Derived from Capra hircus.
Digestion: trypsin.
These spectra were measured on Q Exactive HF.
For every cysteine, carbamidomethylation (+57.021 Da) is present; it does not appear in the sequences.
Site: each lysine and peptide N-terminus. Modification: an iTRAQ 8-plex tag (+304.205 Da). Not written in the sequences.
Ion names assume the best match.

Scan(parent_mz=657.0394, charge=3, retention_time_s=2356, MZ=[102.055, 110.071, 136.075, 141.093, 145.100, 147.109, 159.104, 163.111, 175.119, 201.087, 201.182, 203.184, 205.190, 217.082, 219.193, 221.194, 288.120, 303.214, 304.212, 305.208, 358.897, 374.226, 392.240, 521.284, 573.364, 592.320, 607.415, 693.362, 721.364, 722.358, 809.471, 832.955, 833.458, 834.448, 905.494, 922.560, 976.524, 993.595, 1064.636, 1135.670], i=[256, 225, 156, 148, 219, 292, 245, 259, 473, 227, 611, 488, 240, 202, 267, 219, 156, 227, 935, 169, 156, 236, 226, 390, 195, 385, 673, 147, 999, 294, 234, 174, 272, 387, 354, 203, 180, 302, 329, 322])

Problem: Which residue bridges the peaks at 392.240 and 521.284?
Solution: Spacing 129.044 -> glutamate (E), residue mass 129.043.

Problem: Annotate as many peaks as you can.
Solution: 175.119 [y1 +R]; 607.415 [y2 +K]; 304.212 [y2(2+)]; 809.471 [y4 +SD]; 922.560 [y5 +L]; 993.595 [y6 +A]; 1064.636 [y7 +A]; 1135.670 [y8 +A]; 392.240 [b1 +S]; 521.284 [b2 +E]; 592.320 [b3 +A]; 721.364 [b4 +E]; 834.448 [b5 +L]; 905.494 [b6 +A]; 976.524 [b7 +A]; 201.087 [internal EA]; 102.055 [imm(E)]

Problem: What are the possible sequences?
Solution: SEAELAAALSDKR
Confidence: firm, 99%

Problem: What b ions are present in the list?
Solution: b1, b2, b3, b4, b5, b6 and b7.

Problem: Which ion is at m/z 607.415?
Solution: m/z 607.415 corresponds to y2, i.e. the last 2 residues (KR), charge 1+.